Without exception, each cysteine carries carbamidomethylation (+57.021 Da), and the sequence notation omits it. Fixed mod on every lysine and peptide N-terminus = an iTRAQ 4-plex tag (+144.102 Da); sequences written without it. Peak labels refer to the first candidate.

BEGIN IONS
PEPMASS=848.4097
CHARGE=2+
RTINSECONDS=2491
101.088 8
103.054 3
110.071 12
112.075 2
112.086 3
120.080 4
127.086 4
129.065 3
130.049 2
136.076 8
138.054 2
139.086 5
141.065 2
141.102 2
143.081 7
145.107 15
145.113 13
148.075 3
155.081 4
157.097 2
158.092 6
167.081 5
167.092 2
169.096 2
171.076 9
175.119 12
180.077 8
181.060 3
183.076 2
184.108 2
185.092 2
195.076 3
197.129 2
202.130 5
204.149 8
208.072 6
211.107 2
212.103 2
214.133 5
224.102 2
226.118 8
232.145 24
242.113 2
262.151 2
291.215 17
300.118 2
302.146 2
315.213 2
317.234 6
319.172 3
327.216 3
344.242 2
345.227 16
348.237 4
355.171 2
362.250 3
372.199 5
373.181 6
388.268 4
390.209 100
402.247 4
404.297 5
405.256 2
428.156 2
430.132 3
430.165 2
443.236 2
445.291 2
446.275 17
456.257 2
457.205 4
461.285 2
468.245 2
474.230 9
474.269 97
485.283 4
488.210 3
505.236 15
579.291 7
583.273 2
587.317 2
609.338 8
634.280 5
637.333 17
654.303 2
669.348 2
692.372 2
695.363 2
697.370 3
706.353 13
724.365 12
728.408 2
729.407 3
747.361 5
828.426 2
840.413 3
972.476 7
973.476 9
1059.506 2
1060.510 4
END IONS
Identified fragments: immonium R-NH3 (112.086) | internal AG (129.065) | immonium Y (136.076) | internal SP-CO (157.097) | y1-NH3 (158.092) | internal SP-H2O (167.081) | y1 (175.119) | internal SP (185.092) | a1 (204.149) | internal PQ (226.118) | b1 (232.145) | y2 (262.151) | y3-NH3 (302.146) | a2 (317.234) | y3 (319.172) | b2-H2O (327.216) | b2 (345.227) | y4-H2O (372.199) | y4-NH3 (373.181) | y4 (390.209) | a3 (446.275) | b3-H2O (456.257) | internal PQLE (468.245) | b3 (474.269) | y5-NH3 (488.210) | y5 (505.236) | internal PQLED (583.273) | a4 (609.338) | y6 (634.280) | b4 (637.333) | b5-H2O (706.353) | b5 (724.365) | y7 (747.361) | y9 (972.476) | y9 isotope (973.476) | y10 (1059.506)
Putative IDs:
1) SIEYSPQLEDAGSR	0.90
Formula: C69[13C]3H114N19[15N]O27; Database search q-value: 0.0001; Protein match: Basement membrane-specific heparan sulfate proteoglycan core protein (HSPG2, P98160); Residues: 93-106; Taxon: Homo sapiens; Measured neutral mass: 1694.805 Da; Order not shown by the fragments: P6-Q7

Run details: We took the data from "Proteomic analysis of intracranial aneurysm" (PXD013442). The sample was sourced from Homo sapiens. The sample: material: brain vessel tissue; groups in itraq mix: control and three intracranial aneurysm subgroups (pooled). Protein digestion was performed with trypsin. Tandem mass spectra were obtained on LTQ Orbitrap by means of HCD fragmentation.